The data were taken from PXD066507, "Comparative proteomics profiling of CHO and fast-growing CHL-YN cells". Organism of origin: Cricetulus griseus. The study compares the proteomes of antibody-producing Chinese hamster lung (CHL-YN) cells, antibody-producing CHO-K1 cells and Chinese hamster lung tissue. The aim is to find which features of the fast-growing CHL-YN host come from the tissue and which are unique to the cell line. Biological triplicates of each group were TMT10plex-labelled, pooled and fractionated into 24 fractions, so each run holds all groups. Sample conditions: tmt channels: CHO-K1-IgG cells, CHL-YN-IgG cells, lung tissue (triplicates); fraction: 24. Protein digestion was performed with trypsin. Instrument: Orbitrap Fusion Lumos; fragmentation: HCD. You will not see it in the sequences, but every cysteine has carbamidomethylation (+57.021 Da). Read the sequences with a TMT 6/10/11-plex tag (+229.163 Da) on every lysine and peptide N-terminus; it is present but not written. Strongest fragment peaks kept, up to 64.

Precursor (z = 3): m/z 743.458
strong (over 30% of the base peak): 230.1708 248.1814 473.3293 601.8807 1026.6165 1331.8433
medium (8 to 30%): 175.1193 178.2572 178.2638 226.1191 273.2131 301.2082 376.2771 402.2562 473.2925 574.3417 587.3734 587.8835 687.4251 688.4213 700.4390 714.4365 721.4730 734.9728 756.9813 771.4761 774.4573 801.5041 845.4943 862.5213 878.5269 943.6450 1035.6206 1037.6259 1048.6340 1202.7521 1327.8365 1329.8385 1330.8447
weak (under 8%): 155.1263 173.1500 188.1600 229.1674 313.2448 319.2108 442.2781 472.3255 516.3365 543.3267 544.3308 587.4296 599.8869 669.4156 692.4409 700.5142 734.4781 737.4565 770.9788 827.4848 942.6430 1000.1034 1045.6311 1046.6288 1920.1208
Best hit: ATATISAKPQITNPK (99%)
Elemental formula: C91[13C]12H177N22[15N]3O28
Matched intensity: 59%
Bonds covered: 13 of 14
Observed mass: 2227.352 Da
Stretches of unproven order: P9-Q10
What each peak is: 226.1191 = internal PQ, 230.1708 = tag ion, 273.2131 = a1, 301.2082 = b1, 376.2771 = y1, 402.2562 = b2, 473.2925 = b3, 473.3293 = y2, 516.3365 = internal SAK, 574.3417 = b4, 587.3734 = y3, 601.8807 = b8^2, 669.4156 = b5-H2O, 687.4251 = b5, 688.4213 = y4, 692.4409 = y8^2, 714.4365 = b10^2, 737.4565 = prec-H2O^3, 770.9788 = b11^2, 771.4761 = y10^2, 774.4573 = b6, 801.5041 = y5, 827.4848 = b7-H2O, 845.4943 = b7, 878.5269 = b13^2, 1026.6165 = y7, 1202.7521 = b8